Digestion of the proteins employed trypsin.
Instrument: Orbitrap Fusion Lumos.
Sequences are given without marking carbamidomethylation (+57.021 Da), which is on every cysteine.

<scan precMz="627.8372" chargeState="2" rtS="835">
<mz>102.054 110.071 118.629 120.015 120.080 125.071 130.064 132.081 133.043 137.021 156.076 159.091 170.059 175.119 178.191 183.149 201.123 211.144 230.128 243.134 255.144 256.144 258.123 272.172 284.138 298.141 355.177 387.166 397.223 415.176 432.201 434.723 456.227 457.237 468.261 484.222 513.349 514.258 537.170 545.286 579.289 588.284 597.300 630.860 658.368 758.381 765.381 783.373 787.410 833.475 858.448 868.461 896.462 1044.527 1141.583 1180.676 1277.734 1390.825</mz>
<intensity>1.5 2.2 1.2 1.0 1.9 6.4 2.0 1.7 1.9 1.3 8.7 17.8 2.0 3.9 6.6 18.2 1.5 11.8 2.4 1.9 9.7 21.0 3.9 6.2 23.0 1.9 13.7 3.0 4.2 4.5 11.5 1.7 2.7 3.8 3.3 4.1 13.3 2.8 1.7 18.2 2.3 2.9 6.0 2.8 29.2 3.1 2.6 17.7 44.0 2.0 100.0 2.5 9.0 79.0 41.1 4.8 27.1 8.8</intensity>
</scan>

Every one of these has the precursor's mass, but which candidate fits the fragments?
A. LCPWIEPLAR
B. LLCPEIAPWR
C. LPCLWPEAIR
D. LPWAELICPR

LPWAELICPR (D). Matched b and y fragment ions: 2 for A, 3 for B, 4 for C and 13 for D.

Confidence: secure
Matched peaks:
y7	858.448
y8	1044.527
y6	787.410
y9	1141.583
y5	658.368
internal-PW	284.138
internal-PW-CO	256.144
a2	183.149
y4	545.286
imm W	159.091
internal-PWA	355.177
b2	211.144
y3	432.201
y2-NH3	255.144
y2	272.172
b5	597.300
y3-NH3	415.176
b3	397.223
internal-WA	258.123
y1	175.119
b4	468.261
internal-WAE	387.166
y8-NH3^2+	514.258
internal-WA-CO	230.128
b5-H2O	579.289
imm C(cam)	133.043
internal-EL	243.134
imm E	102.054